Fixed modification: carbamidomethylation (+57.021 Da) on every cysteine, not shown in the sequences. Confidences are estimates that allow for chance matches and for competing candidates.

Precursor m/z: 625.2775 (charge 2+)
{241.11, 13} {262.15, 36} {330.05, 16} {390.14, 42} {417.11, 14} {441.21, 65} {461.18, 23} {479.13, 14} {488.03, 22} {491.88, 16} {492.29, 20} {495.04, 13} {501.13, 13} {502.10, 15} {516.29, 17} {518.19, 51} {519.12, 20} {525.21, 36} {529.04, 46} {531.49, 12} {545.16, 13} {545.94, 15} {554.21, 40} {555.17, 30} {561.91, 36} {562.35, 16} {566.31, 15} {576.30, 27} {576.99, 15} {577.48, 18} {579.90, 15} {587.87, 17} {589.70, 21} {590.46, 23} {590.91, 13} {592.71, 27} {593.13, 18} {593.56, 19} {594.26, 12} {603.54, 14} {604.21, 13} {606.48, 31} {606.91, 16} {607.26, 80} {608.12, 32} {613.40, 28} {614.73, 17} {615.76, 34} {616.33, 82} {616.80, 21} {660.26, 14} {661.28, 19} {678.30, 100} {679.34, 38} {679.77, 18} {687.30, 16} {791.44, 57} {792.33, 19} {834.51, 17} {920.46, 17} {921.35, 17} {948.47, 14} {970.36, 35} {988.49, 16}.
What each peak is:
* 262.15 = y2
* 330.05 = b3
* 390.14 = y3
* 441.21 = b4-H2O
* 518.19 = y4
* 519.12 = y4 iso1
* 525.21 = y8++
* 554.21 = b5-H2O
* 616.33 = precursor-H2O++
* 660.26 = y5-H2O
* 661.28 = y5-NH3
* 678.30 = y5
* 679.34 = y5 iso1
* 791.44 = y6
* 792.33 = y6 iso1
* 920.46 = y7
* 970.36 = b8-H2O
* 988.49 = b8
Proposed sequence: EAEELCQQSR, high, 99%
Mods: only the fixed ones | Molecular formula: C48H80N16O21S | Explained intensity: 42% | Neutral mass: 1248.540 Da

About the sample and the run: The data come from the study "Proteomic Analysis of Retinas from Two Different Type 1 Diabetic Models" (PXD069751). Sample species: Mus musculus. Recorded for this sample: material: retina. Protein cleavage by trypsin. Setup: Orbitrap Eclipse, CID. Fragments were measured at unit resolution, so match them within 0.5 m/z.